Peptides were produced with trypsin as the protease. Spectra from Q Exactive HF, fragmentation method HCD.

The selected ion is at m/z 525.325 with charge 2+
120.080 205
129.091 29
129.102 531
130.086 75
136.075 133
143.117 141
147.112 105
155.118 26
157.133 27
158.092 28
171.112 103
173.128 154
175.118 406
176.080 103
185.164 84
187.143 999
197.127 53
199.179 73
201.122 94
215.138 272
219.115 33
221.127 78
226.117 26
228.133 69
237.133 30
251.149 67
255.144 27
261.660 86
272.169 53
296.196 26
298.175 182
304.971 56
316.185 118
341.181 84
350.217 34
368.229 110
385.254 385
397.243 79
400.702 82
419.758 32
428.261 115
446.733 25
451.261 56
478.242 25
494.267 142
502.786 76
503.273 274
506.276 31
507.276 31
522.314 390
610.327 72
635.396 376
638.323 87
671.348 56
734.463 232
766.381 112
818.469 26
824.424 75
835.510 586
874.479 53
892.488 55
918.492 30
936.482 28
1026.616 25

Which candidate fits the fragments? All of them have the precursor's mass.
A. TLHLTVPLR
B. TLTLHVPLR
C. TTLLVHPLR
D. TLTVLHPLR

Option D: TLTVLHPLR. For the b and y ions, the match counts are 4 for A, 6 for B, 6 for C and 9 for D.

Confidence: 0.99
Interpreted peaks: 158.092 (y1-17), 173.128 (int TV-28), 175.118 (y1), 187.143 (a2), 197.127 (b2-18), 201.122 (int TV), 215.138 (b2), 251.149 (int LH), 261.660 (y4(2+)), 298.175 (b3-18), 316.185 (b3), 350.217 (int VLH), 368.229 (y3-17), 385.254 (y3), 397.243 (b4-18), 451.261 (int TVLH), 522.314 (y4), 635.396 (y5), 734.463 (y6), 835.510 (y7)